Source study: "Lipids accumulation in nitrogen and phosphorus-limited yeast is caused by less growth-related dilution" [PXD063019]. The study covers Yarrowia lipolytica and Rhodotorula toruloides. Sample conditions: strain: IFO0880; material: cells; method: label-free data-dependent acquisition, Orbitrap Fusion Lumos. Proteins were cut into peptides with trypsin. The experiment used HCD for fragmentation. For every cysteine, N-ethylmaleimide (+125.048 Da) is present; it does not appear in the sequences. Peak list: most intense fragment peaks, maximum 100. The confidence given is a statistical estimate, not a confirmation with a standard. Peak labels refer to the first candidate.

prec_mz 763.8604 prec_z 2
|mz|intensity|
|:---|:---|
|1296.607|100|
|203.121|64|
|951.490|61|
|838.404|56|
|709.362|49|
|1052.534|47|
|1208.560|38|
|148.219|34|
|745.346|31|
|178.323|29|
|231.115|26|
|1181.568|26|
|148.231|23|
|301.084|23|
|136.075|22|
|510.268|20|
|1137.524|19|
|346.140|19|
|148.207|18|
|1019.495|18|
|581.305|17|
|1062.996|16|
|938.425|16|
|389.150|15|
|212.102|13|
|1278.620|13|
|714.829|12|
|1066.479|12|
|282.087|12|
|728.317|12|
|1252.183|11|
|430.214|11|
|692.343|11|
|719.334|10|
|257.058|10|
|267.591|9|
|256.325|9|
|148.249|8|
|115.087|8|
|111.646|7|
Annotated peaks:
510.268 → y_4
581.305 → y_5
709.362 → y_6
838.404 → y_7
951.490 → y_8
1052.534 → y_9
1181.568 → y_10
1296.607 → y_11
231.115 → b_2
346.140 → b_3
692.343 → y_6-NH3
203.121 → a_2
136.075 → immonium Y
Top hit: MVDETLEQAYATR
Reliability: high
Modified residues: none
Backbone bonds with an ion: 8 of 12
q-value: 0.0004
Taxon: Rhodotorula toruloides
Measured neutral mass: 1525.706 Da
Order not shown by the fragments: M1-V2, Y10-R13